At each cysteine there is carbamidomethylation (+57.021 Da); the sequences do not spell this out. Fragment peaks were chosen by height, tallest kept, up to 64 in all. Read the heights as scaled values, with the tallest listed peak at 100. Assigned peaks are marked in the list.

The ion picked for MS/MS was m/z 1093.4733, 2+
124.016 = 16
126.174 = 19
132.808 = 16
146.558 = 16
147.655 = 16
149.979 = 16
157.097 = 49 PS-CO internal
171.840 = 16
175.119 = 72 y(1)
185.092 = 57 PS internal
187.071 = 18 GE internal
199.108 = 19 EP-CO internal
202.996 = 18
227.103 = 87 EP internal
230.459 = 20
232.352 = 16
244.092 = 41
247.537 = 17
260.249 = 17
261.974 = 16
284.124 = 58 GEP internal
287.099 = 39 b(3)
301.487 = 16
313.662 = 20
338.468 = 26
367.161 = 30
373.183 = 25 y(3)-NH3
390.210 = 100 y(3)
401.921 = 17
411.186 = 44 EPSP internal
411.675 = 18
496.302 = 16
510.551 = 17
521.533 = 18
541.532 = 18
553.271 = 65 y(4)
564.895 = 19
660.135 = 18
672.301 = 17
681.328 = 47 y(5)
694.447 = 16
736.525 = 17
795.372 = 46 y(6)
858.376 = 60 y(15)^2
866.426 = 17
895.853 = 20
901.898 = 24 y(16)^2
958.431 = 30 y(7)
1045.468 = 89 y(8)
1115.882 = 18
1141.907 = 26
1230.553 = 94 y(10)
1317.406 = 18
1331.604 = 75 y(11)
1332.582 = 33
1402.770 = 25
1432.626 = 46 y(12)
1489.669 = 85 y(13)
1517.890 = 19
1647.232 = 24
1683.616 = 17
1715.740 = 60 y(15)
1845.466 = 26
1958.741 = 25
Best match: (carb)-GGEPSPEGTTGQSYNQYSQR [0.99]
Mods: carbamylation on the N-terminus
Intensity explained: 61%
Protein: Fibronectin (FN1, P02751)
Position in protein: 2428-2447
Species: Homo sapiens
Measured neutral mass: 2184.932 Da

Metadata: The sample was sourced from Homo sapiens. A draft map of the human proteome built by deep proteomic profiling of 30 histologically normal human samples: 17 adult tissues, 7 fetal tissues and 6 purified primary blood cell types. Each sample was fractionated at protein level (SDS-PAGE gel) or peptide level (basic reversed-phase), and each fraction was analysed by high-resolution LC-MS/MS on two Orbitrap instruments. Recorded for this sample: clinical group: histologically normal; time: fetal; material: placenta; extract: basic reversed-phase peptide fractionation; method: basic reversed-phase fractionation, LTQ Orbitrap Elite; fraction: 04. Spectra were acquired by HCD fragmentation.